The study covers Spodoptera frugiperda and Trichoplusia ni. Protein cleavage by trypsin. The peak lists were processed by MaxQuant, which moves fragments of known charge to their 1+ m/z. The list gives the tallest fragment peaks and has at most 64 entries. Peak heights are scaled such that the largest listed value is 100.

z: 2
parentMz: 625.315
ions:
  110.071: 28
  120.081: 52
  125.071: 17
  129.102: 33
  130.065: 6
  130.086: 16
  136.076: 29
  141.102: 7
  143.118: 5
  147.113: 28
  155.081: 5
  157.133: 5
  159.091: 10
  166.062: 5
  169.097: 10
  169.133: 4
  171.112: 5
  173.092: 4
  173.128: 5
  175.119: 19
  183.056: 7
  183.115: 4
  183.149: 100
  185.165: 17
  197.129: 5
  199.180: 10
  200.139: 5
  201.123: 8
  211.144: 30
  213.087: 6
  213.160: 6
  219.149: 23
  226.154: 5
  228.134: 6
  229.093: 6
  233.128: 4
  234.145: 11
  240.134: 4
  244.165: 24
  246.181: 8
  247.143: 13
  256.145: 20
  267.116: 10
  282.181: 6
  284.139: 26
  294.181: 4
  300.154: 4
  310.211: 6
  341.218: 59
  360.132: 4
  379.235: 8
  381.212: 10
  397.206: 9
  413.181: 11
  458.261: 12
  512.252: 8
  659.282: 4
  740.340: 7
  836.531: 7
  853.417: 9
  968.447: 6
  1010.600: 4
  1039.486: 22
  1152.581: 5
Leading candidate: PIADINNMFSK
Certainty: secure
Molecular formula: C55H88N14O17S
Monoisotopic mass: 1248.6173 Da
Precursor neutral mass: 1248.615 Da
Peak assignments:
immonium F: 120.081
y1-H2O: 129.102
y1-NH3: 130.086
y1: 147.113
a2: 183.149
b2: 211.144
y2: 234.145
b3: 282.181
internal IAD: 300.154
internal NNM: 360.132
y3: 381.212
b4: 397.206
y4: 512.252
y6: 740.340
y7: 853.417
y8: 968.447
y9: 1039.486